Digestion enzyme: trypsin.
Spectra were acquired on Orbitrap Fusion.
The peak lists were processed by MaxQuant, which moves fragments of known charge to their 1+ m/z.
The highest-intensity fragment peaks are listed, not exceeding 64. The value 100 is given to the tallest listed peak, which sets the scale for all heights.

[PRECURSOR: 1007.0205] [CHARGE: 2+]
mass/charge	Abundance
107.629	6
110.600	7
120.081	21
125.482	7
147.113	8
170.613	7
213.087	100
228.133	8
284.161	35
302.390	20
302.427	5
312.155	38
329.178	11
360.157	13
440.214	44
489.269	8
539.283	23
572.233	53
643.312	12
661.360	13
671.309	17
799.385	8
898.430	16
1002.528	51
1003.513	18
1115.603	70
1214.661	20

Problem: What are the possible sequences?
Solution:
- [Gln->pyro-Glu]-QTFPDVQVIGGNIATAEAAK: 0.99

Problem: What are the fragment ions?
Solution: F immonium 120.081, y_1 147.113, b_2 213.087, int(VQ) 228.133, int(PDV) 312.155, b_3 360.157, int(PDVQ) 440.214, y_5 489.269, int(PDVQV) 539.283, b_5 572.233, a_6 643.312, y_7 661.360, b_6 671.309, b_8 898.430, y_11 1002.528, y_12 1115.603, y_13 1214.661

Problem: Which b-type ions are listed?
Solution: b2, b3, b5, b6 and b8.

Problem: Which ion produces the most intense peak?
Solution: The peak at m/z 213.087 is assigned to b_2, which represents the first 2 residues (QT), charge 1+.

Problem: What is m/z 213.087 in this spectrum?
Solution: The ion observed at m/z 213.087 is b_2. It represents the first 2 residues (QT), charge 1+.